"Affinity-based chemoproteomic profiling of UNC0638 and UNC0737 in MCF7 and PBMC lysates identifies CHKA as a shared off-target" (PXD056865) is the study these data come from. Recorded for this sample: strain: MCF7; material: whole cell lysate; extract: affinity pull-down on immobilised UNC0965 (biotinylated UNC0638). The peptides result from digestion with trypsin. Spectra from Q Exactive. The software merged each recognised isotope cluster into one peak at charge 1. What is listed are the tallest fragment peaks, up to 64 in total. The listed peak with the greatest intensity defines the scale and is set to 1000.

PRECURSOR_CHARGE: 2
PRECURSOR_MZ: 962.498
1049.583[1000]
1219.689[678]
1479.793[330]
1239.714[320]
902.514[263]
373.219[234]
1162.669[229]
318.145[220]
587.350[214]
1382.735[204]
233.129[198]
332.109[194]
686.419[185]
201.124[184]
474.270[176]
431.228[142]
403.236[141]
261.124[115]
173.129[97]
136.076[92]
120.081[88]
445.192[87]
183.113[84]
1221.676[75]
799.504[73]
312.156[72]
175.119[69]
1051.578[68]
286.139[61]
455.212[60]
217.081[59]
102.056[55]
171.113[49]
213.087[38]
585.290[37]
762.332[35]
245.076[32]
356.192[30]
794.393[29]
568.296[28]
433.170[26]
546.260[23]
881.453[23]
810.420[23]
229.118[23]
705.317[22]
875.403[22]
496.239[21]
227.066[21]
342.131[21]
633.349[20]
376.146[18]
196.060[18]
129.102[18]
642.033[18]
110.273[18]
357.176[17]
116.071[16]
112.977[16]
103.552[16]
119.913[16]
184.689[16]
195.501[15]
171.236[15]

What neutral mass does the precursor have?
1922.981 Da, where the mass equals 2 times (m/z − 1.00728).

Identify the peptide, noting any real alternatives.
LSEDPYGIFCLVLTPTR
Certainty: confident, 99%

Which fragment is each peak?
ion	m/z
y1	175.12
y3	373.22
y4	474.27
y5	587.35
y6	686.42
y7	799.50
y8	902.51
y9	1049.58
y10	1162.67
y11	1219.69
y12	1382.74
y13	1479.79
b2	201.12
b4	445.19
b6	705.32
b7	762.33
b8	875.40
y3-17	356.19
b2-18	183.11
b3-18	312.16
a2	173.13
GI internal	171.11
DP internal	213.09
SE internal	217.08
ED-18 internal	227.07
PY-28 internal	233.13
ED internal	245.08
PY internal	261.12
PYG internal	318.15
SED internal	332.11
EDP internal	342.13
PYGI internal	431.23
DPYG internal	433.17
immonium E	102.06
immonium F	120.08
immonium Y	136.08

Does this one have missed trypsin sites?
Zero.

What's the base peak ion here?
m/z 1049.583, ion y9, the last 9 residues (FCLVLTPTR), charge 1+.